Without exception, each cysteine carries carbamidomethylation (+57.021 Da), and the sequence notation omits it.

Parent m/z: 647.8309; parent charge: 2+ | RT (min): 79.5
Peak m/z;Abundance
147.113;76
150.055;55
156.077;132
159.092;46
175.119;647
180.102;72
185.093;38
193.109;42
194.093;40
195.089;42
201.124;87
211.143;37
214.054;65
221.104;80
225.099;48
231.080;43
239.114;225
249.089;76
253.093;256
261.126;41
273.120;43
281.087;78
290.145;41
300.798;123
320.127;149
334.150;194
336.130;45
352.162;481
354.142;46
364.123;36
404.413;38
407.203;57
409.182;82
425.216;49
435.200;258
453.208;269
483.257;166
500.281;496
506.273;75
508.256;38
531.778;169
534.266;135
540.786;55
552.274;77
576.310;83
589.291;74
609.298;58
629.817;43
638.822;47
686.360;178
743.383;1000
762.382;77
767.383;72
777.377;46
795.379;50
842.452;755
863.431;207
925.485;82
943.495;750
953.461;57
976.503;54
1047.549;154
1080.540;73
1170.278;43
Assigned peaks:
175.12,y1 +R
290.15,y2 +D
500.28,y4 +PL
686.36,y5 +W
743.38,y6 +G
842.45,y7 +V
943.50,y8 +T
1080.54,y9 +H
540.79,y9²⁺
352.16,b3 +VDH
453.21,b4 +T
552.27,b5 +V
609.30,b6 +G
795.38,b7 +W
273.12,y2-NH3
483.26,y4-NH3
925.49,y8-H2O
531.78,y9-H2O²⁺
589.29,y10-H2O²⁺
334.15,b3-H2O
435.20,b4-H2O
534.27,b5-H2O
777.38,b7-H2O
425.22,a4
767.38,a7
638.82,p-H2O²⁺
201.12,internal TV
211.14,internal PL
221.10,internal HT-H2O
225.10,internal DH-CO
239.11,internal HT
253.09,internal DH
336.13,internal DHT-H2O
354.14,internal DHT
159.09,imm. W
Interpretation: VDHTVGWPLDR
Match probability: 0.99
Modifications: none
Calculated monoisotopic mass: 1293.6466 Da
Explained intensity: 77%
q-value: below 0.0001
Source protein: Electron transfer flavoprotein-ubiquinone oxidoreductase, mitochondrial (Etfdh, Q6UPE1)
Location: 290-300
Taxon: Rattus norvegicus
Neutral mass: 1293.647 Da
Likely also present: TM(ox)ALTWASSGVR/2 at m/z 648.32, with b2 249.09, b3 320.13, y6 576.31, y7 762.38, y8 863.43, y10 1047.55

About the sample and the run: The sample derives from Rattus norvegicus. Sample conditions: strain: Sprague-Dawley; material: liver; treatment: disulfiram; dose: 100 mg/kg body weight; medium: standard diet; time: 12 weeks. Enzymatic digestion was performed using trypsin. The spectra come from Q Exactive, and fragmentation was by HCD.